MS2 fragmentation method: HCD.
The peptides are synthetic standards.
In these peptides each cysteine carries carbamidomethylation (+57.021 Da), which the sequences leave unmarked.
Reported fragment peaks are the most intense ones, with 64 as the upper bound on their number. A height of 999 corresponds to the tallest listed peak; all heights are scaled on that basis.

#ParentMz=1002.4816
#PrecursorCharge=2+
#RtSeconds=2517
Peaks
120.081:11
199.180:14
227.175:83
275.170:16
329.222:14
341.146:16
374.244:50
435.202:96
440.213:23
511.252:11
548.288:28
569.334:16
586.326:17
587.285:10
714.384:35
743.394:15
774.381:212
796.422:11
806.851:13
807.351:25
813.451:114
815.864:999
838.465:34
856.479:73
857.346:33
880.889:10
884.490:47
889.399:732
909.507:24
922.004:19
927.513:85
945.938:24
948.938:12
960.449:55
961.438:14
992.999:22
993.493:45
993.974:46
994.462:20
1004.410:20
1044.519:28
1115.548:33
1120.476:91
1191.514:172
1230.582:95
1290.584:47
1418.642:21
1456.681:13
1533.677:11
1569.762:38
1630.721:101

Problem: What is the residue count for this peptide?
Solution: The peptide is 17 residues long.

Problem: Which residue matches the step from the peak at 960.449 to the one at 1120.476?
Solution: It works out to 160.027, which fits cysteine (C) with carbamidomethylation (residue mass 160.031).

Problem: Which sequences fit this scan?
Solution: ILFPDQVACADPEICQK 99%

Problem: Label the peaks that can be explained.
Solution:
m/z 275.17: y(2)
m/z 435.20: y(3)
m/z 548.29: y(4)
m/z 774.38: y(6)
m/z 960.45: y(8)
m/z 1120.48: y(9)
m/z 1191.51: y(10)
m/z 1290.58: y(11)
m/z 1418.64: y(12)
m/z 1533.68: y(13)
m/z 1630.72: y(14)
m/z 815.86: y(14)(2+)
m/z 945.94: y(16)(2+)
m/z 227.18: b(2)
m/z 374.24: b(3)
m/z 586.33: b(5)
m/z 714.38: b(6)
m/z 813.45: b(7)
m/z 884.49: b(8)
m/z 1044.52: b(9)
m/z 1115.55: b(10)
m/z 1230.58: b(11)
m/z 1456.68: b(13)
m/z 1569.76: b(14)
m/z 807.35: y(14)-NH3(2+)
m/z 880.89: y(15)-NH3(2+)
m/z 796.42: b(7)-NH3
m/z 199.18: a(2)
m/z 993.97: precursor-NH3(2+)
m/z 341.15: PDQ internal
m/z 440.21: PDQV internal
m/z 511.25: PDQVA internal
m/z 120.08: immonium F